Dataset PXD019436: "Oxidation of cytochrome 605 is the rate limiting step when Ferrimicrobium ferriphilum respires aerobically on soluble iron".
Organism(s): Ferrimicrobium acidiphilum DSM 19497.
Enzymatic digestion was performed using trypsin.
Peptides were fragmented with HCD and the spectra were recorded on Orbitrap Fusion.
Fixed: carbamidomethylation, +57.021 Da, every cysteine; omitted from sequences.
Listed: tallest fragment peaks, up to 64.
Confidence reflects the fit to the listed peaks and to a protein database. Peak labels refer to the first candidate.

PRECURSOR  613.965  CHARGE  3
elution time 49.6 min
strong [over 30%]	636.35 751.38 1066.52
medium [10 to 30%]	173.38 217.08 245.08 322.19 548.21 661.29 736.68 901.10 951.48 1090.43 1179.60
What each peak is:
- 322.19: y2 +FR
- 636.35: y5 +SNI
- 751.38: y6 +D
- 951.48: y8 +SL
- 1066.52: y9 +D
- 1179.60: y10 +I
- 245.08: b2 +DE
- 548.21: b5 +VGM[+15.9949]
- 661.29: b6 +I
- 217.08: a2
Likeliest peptide: DEVGM[+15.9949]IIDSLDSNIFR [0.99]
Formula: C78H126N20O29S
Bonds covered: 8 of 15
Protein match: Uncharacterized protein (FEAC_28590, A0A0D8FT40)
Position in protein: 241-256
Taxon: Ferrimicrobium acidiphilum
Neutral mass: 1838.873 Da